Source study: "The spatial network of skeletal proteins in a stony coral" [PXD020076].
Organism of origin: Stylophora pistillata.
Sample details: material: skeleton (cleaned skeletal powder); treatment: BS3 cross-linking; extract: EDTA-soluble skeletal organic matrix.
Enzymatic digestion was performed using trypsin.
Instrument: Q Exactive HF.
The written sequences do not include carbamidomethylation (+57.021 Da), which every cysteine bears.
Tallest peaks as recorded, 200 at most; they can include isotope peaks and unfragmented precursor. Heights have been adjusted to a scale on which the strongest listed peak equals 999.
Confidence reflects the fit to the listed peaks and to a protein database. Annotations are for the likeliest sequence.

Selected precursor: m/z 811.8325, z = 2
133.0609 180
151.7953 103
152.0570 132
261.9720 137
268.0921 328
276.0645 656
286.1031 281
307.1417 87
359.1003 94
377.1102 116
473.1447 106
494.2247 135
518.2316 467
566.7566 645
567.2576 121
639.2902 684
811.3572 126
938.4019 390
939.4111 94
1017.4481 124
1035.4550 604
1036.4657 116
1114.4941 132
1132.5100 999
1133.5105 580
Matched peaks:
307.1417 y2 +CK
639.2902 y6
938.4019 y9 +PSN[Deamidated]
1035.4550 y10 +P
518.2316 y10++
1132.5100 y11 +P
566.7566 y11++
276.0645 b2 +DC
377.1102 b3 +T
1017.4481 y10-H2O
1114.4941 y11-H2O
359.1003 b3-H2O
473.1447 b4-H2O
494.2247 int PPPSN[Deamidated]
567.2576 y11++ isotope
939.4111 y9 isotope
1036.4657 y10 isotope
1133.5105 y11 isotope
Interpretation: DCTNPPPSN[Deamidated]GGAFCK
Posterior probability: 95%
Chemical formula: C66H99N19O25S2
Bond coverage: 7 of 14
From protein: Hemicentin-1 (HMCN1, A0A2B4SKM3)
Location: 260-274
Residues the ladder does not order: D1-C2, P7-N9, G10-F13, C14-K15